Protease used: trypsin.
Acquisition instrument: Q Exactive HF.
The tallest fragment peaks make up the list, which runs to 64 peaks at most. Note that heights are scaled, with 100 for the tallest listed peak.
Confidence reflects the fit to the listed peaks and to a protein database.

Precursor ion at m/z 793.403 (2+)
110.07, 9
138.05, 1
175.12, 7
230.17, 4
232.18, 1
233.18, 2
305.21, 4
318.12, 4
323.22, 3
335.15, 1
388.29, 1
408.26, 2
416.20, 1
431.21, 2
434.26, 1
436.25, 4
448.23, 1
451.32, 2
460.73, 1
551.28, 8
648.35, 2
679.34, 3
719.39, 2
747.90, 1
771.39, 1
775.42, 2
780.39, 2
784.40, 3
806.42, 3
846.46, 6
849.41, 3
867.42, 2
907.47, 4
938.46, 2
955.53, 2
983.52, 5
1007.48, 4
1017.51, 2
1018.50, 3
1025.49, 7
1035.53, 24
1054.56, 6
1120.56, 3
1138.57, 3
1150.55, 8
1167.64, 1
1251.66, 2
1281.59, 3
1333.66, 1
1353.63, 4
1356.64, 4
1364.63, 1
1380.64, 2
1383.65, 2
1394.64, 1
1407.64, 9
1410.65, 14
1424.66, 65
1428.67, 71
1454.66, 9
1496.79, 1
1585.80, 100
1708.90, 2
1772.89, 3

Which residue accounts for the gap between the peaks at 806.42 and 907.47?
The gap comes to 101.05. The residue that fits is threonine (T), residue mass 101.05.

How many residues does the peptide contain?
11 residues in total.

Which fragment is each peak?
175.12: y1, 335.15: y2, 448.23: y3, 648.35: y5, 719.39: y6, 806.42: y7, 907.47: y8, 1035.53: y9, 1150.55: y10, 436.25: b1, 551.28: b2, 679.34: b3, 780.39: b4, 867.42: b5, 938.46: b6, 1025.49: b7, 1138.57: b8, 1251.66: b9, 318.12: y2-NH3, 431.21: y3-NH3, 1017.51: y9-H2O, 1018.50: y9-NH3, 849.41: b5-H2O, 1007.48: b7-H2O, 1120.56: b8-H2O, 408.26: a1, 784.40: p-H2O^2, 1585.80: p, 305.21: whole tag

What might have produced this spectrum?
1) (tmtpro)-MDQTSASILC(cam)R: high, 99%